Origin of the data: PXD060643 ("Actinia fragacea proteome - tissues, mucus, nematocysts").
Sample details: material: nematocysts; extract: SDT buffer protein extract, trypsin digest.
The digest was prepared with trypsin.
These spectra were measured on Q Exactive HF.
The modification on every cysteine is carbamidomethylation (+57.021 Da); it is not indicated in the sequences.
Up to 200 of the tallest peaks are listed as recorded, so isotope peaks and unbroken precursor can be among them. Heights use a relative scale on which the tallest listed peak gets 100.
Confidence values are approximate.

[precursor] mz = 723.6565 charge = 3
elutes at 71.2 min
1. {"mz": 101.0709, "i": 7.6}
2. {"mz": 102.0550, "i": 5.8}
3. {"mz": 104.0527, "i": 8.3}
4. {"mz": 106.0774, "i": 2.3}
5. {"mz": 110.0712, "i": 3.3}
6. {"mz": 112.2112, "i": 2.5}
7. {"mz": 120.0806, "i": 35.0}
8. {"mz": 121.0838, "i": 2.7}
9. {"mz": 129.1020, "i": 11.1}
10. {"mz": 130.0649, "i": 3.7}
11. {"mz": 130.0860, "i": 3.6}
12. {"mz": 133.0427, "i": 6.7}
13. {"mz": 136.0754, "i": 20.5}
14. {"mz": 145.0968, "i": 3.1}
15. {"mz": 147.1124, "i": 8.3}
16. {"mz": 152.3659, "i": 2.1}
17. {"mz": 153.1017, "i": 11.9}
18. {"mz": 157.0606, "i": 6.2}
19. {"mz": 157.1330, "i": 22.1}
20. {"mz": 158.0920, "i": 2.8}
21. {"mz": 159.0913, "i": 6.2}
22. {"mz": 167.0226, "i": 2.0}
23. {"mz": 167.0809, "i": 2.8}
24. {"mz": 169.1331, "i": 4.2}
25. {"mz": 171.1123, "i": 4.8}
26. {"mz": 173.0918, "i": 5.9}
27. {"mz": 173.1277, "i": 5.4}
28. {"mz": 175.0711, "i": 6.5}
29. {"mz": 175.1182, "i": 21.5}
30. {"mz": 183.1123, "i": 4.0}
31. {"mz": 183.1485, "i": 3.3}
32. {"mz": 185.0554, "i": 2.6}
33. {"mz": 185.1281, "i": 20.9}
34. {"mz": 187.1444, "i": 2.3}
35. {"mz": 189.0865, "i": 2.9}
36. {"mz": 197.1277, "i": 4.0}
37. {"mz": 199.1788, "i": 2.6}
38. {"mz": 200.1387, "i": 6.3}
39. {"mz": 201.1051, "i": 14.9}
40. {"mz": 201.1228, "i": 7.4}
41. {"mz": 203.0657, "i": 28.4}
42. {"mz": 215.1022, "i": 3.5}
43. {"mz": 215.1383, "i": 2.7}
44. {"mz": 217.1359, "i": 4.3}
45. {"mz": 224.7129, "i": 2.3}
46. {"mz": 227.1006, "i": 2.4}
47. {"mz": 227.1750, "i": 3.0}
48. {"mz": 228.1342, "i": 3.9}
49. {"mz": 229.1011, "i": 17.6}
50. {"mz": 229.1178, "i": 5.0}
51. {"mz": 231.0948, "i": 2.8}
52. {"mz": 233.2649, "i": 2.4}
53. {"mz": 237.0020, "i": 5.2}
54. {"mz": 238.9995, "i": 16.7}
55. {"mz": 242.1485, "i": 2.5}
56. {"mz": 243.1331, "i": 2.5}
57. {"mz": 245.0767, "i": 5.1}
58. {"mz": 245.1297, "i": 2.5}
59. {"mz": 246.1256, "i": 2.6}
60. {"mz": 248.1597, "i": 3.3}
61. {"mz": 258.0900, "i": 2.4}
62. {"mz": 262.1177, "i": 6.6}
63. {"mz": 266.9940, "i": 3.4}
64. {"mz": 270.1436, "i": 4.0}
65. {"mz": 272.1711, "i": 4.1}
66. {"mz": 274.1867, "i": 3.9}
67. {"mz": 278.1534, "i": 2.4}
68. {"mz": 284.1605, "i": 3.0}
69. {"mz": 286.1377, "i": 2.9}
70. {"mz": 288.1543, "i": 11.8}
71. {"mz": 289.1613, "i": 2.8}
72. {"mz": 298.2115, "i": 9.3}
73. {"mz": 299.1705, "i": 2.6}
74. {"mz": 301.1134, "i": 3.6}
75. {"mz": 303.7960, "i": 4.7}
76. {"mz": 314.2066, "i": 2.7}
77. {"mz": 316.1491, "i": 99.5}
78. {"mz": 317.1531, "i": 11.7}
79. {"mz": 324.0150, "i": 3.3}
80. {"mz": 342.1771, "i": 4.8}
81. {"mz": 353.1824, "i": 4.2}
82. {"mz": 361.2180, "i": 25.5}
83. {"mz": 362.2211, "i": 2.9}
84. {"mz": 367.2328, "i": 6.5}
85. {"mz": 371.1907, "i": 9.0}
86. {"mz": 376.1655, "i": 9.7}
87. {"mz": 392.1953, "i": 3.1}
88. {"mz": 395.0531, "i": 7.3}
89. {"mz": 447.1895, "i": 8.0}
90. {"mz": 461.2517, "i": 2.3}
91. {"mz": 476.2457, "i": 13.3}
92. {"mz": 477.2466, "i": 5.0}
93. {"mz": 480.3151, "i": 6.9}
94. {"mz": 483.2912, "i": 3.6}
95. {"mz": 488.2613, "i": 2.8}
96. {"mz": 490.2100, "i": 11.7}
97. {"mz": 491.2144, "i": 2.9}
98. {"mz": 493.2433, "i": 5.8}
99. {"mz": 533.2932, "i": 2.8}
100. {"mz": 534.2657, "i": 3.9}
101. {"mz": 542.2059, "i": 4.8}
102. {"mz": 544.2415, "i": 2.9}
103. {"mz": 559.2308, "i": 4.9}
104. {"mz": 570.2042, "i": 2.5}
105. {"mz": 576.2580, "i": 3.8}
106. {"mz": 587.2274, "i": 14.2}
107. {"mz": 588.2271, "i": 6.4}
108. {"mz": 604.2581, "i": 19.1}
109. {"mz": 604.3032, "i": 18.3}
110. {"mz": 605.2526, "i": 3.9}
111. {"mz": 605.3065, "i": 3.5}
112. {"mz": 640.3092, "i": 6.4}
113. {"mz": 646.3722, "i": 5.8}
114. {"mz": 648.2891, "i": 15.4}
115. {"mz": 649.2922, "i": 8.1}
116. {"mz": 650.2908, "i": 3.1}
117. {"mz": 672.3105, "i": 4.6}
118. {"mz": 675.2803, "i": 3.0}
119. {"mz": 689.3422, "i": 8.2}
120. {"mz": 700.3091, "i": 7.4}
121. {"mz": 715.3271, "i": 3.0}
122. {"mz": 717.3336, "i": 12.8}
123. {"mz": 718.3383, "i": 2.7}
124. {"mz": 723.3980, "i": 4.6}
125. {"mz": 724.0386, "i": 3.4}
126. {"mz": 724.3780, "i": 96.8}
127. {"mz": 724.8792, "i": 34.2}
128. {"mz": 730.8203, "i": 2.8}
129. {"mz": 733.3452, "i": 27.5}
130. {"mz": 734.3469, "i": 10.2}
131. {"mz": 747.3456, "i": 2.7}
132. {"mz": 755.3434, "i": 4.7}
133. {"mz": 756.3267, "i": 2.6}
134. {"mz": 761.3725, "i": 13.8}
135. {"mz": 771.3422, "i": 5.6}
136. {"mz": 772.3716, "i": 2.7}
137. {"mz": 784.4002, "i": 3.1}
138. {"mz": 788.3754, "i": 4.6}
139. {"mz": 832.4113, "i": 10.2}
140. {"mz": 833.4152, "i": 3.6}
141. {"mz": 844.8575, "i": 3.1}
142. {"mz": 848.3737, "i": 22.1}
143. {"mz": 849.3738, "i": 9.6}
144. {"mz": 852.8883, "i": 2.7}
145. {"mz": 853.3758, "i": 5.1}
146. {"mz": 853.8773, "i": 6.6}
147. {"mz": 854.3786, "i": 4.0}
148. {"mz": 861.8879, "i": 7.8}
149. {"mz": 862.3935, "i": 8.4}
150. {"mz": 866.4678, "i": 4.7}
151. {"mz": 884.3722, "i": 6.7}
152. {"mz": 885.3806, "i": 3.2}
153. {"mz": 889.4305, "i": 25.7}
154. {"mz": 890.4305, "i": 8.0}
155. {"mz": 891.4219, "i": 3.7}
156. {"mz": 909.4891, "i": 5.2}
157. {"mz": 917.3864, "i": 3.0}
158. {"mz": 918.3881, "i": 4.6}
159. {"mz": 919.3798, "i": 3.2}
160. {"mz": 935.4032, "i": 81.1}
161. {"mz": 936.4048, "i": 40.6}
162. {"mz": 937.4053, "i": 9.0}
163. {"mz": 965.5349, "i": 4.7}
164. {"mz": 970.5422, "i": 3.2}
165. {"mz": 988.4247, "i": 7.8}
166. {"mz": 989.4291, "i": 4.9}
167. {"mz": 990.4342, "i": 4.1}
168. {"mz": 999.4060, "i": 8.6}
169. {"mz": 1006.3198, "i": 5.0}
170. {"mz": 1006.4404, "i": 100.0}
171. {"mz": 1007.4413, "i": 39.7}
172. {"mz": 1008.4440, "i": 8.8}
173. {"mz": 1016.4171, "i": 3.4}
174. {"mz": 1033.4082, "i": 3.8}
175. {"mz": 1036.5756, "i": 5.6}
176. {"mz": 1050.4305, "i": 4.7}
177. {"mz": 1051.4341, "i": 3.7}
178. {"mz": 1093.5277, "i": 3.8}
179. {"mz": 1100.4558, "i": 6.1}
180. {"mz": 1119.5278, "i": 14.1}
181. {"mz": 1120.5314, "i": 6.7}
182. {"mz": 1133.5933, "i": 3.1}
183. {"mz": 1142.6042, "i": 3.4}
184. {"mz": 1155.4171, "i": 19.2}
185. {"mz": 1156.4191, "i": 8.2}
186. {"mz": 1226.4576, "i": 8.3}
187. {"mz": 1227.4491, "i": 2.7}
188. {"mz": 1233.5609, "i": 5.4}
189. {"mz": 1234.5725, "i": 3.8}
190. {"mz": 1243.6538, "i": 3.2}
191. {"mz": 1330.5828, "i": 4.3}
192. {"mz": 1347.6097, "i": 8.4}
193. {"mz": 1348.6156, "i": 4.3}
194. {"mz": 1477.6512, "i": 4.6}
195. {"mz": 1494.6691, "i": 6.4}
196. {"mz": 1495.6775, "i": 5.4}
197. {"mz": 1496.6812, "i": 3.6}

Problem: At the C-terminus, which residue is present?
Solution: R (arginine).

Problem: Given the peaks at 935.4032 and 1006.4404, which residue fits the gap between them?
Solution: A gap of 71.0372 fits alanine (A), residue mass 71.0371.

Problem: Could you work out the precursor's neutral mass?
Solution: Result 2167.948 Da; calc: (m/z − 1.00728) × 3.

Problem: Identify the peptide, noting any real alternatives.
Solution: SDLMPMFNNLASDEQDSVR (almost certain, 99%)

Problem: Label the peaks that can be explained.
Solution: 101.07 immonium Q, 102.06 immonium E, 104.05 immonium M, 120.08 immonium F, 121.08 immonium F iso1, 157.13 int LA-CO, 158.09 y1-NH3, 175.07 a2, 175.12 y1, 185.06 b2-H2O, 185.13 int LA, 200.14 int NL-CO, 201.11 int MP-CO, 201.12 int DL-CO, 203.07 b2, 217.14 int LM-CO, 228.13 int NL, 229.10 int MP, 229.12 int DL, 245.08 int DE, 245.13 int LM, 262.12 int FN, 274.19 y2, 288.15 a3, 299.17 int NLA, 316.15 b3, 317.15 b3 iso1, 342.18 int NNL, 361.22 y3, 362.22 y3 iso1, 376.17 int PMF, 447.19 b4, 476.25 y4, 477.25 y4 iso1, 490.21 int PMFN, 491.21 int PMFN iso1, 544.24 b5, 604.30 y5, 605.31 y5 iso1, 675.28 b6, 717.33 int PMFNNL, 718.34 int PMFNNL iso1, 733.35 y6, 734.35 y6 iso1, 848.37 y7, 849.37 y7 iso1, 852.89 y15-H2O++, 853.38 y15-NH3++, 853.88 y15-NH3++ iso1, 854.38 y15-NH3++ iso2, 861.89 y15++, 862.39 y15++ iso1, 917.39 y8-H2O, 918.39 b8-H2O, 935.40 y8, 936.40 y8 iso1, 937.41 y8 iso2, 988.42 y9-H2O, 989.43 y9-H2O iso1, 990.43 y9-H2O iso2, 1006.44 y9, 1007.44 y9 iso1, 1008.44 y9 iso2, 1033.41 b9-NH3, 1050.43 b9, 1051.43 b9 iso1, 1119.53 y10, 1120.53 y10 iso1, 1233.56 y11, 1234.57 y11 iso1, 1330.58 y12-NH3, 1347.61 y12, 1348.62 y12 iso1, 1477.65 y13-NH3, 1494.67 y13, 1495.68 y13 iso1, 1496.68 y13 iso2